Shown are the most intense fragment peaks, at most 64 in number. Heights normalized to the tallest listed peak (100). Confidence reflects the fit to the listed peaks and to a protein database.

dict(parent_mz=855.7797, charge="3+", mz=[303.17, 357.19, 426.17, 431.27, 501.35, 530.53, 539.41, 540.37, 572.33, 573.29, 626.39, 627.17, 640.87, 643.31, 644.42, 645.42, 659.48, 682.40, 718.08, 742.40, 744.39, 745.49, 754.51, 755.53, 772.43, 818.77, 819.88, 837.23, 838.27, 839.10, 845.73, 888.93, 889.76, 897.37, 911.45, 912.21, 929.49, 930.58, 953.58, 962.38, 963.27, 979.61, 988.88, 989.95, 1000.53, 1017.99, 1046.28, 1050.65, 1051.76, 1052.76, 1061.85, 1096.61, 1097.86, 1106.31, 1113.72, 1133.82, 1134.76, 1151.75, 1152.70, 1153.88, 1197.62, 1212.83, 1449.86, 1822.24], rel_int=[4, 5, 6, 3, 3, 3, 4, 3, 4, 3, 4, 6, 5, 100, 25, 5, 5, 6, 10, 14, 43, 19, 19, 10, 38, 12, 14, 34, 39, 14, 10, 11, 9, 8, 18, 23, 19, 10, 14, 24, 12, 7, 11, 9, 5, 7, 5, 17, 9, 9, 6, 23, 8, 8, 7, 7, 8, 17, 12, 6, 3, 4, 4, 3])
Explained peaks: 643.31 y5, 744.39 y6, 772.43 b8, 644.42 y5+i, 962.38 b21²⁺, 1096.61 b12, 929.49 y8, 754.51 b8-H2O, 745.49 y6+i, 911.45 y8-H2O or b20²⁺, 818.77 b18²⁺, 718.08 b16-H2O²⁺, 755.53 b8-H2O+i, 930.58 y8+i, 897.37 y18²⁺, 1113.72 y10, 1061.85 y21²⁺, 426.17 b5-H2O, 682.40 b15-H2O²⁺, 1000.53 y9, 357.19 b4, 659.48 b7, 640.87 b14²⁺, 572.33 b6, 626.39 y5-NH3, 303.17 y2, 431.27 y3
Leading candidate: DAGLSQSIPVGALATALANATPDQQR 99%
Mods: none
Chemical formula: C108H181N33O39
Theoretical neutral mass: 2564.3194 Da
Share of listed intensity explained: 54%
Backbone bonds with an ion: 14 of 25
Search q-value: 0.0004
Source protein: Polyadenylate-binding protein (D5086_0000107560, A0A4V6A9R0)
Protein positions: 539-564
Order not fixed by the main ion series: D1-L4, P9-A12, L13-A14, T15-A16, N19-A20, P22-D23, Q25-R26

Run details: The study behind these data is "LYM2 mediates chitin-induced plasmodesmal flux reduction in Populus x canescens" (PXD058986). The sample is from Populus tremula x Populus alba. The sample: strain: INRA 717-1B4; material: leaf; extract: chitin bead affinity pull-down, SDS-PAGE gel slice in-gel tryptic digest. enzyme=trypsin. Measurements were performed with LTQ Orbitrap Velos as the instrument. MS2 resolution: low (0.5 m/z tolerance).